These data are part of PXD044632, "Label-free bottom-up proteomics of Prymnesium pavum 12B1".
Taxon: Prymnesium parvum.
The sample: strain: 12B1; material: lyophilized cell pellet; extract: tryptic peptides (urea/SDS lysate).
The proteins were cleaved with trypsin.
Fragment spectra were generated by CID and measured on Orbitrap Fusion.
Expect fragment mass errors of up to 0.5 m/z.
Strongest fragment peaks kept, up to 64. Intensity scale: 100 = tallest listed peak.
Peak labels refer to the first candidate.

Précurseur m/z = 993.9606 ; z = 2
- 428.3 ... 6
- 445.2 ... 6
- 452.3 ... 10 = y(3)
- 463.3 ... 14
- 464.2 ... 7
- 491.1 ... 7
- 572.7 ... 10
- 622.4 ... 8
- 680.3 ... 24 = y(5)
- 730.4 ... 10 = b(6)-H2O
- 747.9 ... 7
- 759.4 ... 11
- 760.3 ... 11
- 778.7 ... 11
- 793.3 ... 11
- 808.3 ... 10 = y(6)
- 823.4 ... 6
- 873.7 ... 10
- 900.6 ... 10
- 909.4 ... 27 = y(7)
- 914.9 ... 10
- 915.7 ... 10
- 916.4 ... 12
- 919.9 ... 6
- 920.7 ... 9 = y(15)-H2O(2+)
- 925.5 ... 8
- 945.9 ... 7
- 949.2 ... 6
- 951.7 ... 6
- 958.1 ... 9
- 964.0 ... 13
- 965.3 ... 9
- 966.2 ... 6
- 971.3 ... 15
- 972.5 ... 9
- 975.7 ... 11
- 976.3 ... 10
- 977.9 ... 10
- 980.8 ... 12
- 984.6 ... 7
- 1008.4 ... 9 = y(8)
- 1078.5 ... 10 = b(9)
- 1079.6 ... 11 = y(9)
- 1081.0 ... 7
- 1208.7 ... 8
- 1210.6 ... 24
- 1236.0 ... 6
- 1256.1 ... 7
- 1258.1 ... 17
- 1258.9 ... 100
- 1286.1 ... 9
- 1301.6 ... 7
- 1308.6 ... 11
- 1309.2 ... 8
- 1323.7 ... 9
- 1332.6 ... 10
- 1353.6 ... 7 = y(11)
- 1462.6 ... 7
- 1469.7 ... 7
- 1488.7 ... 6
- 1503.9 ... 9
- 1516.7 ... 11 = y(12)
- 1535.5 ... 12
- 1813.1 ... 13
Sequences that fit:
- ELDLYNC(cam)AVTQVENYR (firm)
Modifications: carbamidomethylation on C7; Elemental formula: C85H131N23O30S; Calculated monoisotopic mass: 1985.9153 Da; Intensity explained: 19%; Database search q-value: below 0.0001; Protein match: Dynein assembly factor 1, axonemal homolog (AB1Y20_003176, A0AB34JD29); Position in protein: 210-225; Protein's organism: Prymnesium parvum; Order taken from the database: E1-L4, N6-C7, V12-E13, N14-R16